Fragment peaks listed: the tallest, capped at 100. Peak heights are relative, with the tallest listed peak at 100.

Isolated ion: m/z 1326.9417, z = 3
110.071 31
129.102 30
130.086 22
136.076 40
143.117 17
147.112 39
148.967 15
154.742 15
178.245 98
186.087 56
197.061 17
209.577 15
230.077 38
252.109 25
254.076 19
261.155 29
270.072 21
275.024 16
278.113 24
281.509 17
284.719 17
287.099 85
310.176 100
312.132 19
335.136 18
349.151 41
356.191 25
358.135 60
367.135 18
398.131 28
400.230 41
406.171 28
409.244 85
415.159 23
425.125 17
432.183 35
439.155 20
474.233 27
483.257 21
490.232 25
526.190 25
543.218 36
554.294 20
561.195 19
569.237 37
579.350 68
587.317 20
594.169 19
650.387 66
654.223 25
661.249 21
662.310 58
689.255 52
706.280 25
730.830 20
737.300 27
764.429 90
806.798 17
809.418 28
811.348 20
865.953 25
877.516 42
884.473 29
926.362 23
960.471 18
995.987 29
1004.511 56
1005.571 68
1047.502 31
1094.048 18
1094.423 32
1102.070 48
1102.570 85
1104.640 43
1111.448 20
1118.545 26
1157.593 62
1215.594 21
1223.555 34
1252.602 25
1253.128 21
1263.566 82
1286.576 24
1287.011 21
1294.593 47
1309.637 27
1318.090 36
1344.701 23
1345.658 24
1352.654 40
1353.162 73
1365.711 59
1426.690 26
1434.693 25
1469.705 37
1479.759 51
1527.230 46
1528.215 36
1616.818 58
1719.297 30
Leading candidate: NDGAGQYGYNAYSNGDQPVYNIHNS(fo)M(ox)VQLNAGIVYK (confidence 80%) or NDGAGQYGYNAYSNGDQPVYNIH(ox)NS(fo)MVQLNAGIVYK (confidence 5%)
The fragments leave the site open.
Precursor neutral mass: 3977.803 Da
Fragment assignments, assuming the first:
  147.112 y1
  310.176 y2
  409.244 y3
  579.350 y5
  650.387 y6
  764.429 y7
  877.516 y8
  1005.571 y9
  1104.640 y10
  809.418 y14(2+)
  865.953 y15(2+)
  1004.511 y17(2+)
  1102.570 y19(2+)
  1252.602 y22(2+)
  1309.637 y23(2+)
  1353.162 y24(2+)
  1434.693 y25(2+)
  1527.230 y27(2+)
  230.077 b2
  287.099 b3
  358.135 b4
  415.159 b5
  543.218 b6
  706.280 b7
  926.362 b9
  1111.448 b11
  129.102 y1-H2O
  130.086 y1-NH3
  995.987 y17-NH3(2+)
  1094.048 y19-NH3(2+)
  1157.593 y20-H2O(2+)
  1215.594 y21-NH3(2+)
  270.072 b3-NH3
  398.131 b5-NH3
  526.190 b6-NH3
  689.255 b7-NH3
  1094.423 b11-NH3
  186.087 int. GQ
  252.109 int. HN
  278.113 int. YN
  335.136 int. GYN
  349.151 int. GQY
  356.191 int. QLN
  367.135 int. HNS(fo)
  406.171 int. GQYG
  474.233 int. PVYN
  587.317 int. PVYNI
  110.071 immonium H
  136.076 immonium Y

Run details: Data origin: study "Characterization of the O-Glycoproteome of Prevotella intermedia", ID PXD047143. Organism of origin: Prevotella intermedia ATCC 25611 = DSM 20706. Recorded for this sample: strain: ATCC 25611. Protease for the digest: trypsin. The measurements were made on Orbitrap Fusion Lumos.